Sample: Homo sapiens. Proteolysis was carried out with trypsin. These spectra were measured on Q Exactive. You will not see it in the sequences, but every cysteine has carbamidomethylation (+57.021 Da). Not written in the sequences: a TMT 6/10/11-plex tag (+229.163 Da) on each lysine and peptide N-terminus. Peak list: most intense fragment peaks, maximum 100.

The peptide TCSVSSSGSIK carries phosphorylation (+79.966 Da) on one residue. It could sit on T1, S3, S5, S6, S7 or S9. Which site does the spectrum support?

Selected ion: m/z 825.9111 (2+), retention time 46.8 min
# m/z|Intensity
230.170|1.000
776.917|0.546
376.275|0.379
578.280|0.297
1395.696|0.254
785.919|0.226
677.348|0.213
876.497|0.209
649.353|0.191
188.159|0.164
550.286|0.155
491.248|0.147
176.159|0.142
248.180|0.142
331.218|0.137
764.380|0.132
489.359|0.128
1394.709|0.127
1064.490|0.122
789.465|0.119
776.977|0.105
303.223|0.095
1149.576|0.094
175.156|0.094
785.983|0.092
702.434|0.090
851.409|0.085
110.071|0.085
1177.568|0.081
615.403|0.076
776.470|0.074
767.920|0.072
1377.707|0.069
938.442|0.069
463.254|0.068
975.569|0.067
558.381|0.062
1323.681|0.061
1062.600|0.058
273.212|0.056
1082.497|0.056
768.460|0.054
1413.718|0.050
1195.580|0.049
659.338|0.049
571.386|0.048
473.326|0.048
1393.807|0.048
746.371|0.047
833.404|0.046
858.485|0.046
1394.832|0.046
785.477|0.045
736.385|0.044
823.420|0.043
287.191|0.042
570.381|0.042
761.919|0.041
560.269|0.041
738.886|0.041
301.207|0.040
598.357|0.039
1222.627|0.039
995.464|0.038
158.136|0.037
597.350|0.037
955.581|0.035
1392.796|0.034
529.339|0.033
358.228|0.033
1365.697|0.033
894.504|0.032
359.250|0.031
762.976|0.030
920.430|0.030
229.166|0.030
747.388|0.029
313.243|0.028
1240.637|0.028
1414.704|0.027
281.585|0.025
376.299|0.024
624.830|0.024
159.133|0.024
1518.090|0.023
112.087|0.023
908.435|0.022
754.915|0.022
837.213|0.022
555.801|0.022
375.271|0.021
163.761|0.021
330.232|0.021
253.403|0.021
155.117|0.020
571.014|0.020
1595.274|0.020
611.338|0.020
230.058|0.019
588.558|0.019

It sits on S9: TCSVSSSGS(+79.97)IK. b7 at 938.442 and b8 at 995.464 can be explained by S9 but not by S7. With the modification on S9 there is a fit to b6 at 851.409, b7 at 938.442 and b8 at 995.464; with it on S6 there is not. The fragment evidence, b5 at 764.380, b6 at 851.409 and b7 at 938.442, agrees with S9 but not with S5.

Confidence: firm, 99%
Matched peaks: 230.170 -> whole tag | 303.223 -> a1 | 331.218 -> b1 | 359.250 -> y1-NH3 | 376.275 -> y1 | 463.254 -> a2 | 489.359 -> y2 | 491.248 -> b2 | 550.286 -> a3 | 558.381 -> y3-H3PO4 | 560.269 -> b3-H2O | 578.280 -> b3 | 615.403 -> y4-H3PO4 | 649.353 -> a4 | 659.338 -> b4-H2O | 677.348 -> b4 | 702.434 -> y5-H3PO4 | 736.385 -> a5 | 746.371 -> b5-H2O | 764.380 -> b5 | 776.917 -> parent-H3PO4++ | 789.465 -> y6-H3PO4 | 823.420 -> a6 | 833.404 -> b6-H2O | 851.409 -> b6 | 876.497 -> y7-H3PO4 | 920.430 -> b7-H2O | 938.442 -> b7 | 975.569 -> y8-H3PO4 | 995.464 -> b8 | 1062.600 -> y9-H3PO4 | 1064.490 -> b9-H3PO4 | 1177.568 -> b10-H3PO4 | 1222.627 -> y10-H3PO4